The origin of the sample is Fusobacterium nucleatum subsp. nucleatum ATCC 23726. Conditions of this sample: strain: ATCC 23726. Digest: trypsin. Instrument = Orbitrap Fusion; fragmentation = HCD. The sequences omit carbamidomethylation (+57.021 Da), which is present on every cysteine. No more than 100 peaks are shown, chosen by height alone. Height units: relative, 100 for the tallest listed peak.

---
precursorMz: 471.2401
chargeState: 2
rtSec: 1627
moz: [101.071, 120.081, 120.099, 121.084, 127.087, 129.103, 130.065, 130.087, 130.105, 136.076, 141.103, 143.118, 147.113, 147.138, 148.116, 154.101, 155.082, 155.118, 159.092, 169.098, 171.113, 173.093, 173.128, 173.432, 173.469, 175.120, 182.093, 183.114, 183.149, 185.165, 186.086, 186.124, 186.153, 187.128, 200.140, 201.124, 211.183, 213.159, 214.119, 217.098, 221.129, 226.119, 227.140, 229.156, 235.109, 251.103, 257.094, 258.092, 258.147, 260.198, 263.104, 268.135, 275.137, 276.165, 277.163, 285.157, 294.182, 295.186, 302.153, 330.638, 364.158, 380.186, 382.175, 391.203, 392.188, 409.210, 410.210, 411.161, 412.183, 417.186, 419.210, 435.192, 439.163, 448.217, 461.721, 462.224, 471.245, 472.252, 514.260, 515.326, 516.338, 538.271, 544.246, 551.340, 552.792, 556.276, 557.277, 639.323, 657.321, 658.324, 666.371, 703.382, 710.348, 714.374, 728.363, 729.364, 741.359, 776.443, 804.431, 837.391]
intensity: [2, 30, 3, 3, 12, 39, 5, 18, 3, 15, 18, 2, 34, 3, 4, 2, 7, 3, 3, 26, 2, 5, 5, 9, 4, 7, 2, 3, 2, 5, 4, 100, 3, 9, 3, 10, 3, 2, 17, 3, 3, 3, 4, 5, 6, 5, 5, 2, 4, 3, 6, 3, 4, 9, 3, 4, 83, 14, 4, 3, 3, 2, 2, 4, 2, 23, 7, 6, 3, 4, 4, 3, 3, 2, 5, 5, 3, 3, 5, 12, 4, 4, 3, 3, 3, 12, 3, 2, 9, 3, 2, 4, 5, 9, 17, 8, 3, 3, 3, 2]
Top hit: NVATFN[+0.9840]FK
Reliability: 99%
Could also be: n/a
Modified residues: deamidation on N6
Precursor error: +0.2 ppm
Explained intensity: 59%
Peak annotations:
imm(F): 120.081
imm(F) M+1: 121.084
y1-18: 129.103
y1-17: 130.087
y1-18 M+1: 130.105
internal VA-28: 143.118
y1: 147.113
y1 M+1: 148.116
internal AT-18: 155.082
internal VA: 171.113
internal AT: 173.093
a2: 186.124
a2 M+1: 187.128
b2: 214.119
internal FN[+0.9840]-28: 235.109
internal FN[+0.9840]: 263.104
b3: 285.157
y2: 294.182
y2 M+1: 295.186
y3: 409.210
y3 M+1: 410.210
precursor(2+): 471.245
y4-18: 538.271
y4: 556.276
y4 M+1: 557.277
y5: 657.321
y5 M+1: 658.324
y6-18: 710.348
y6: 728.363
y6 M+1: 729.364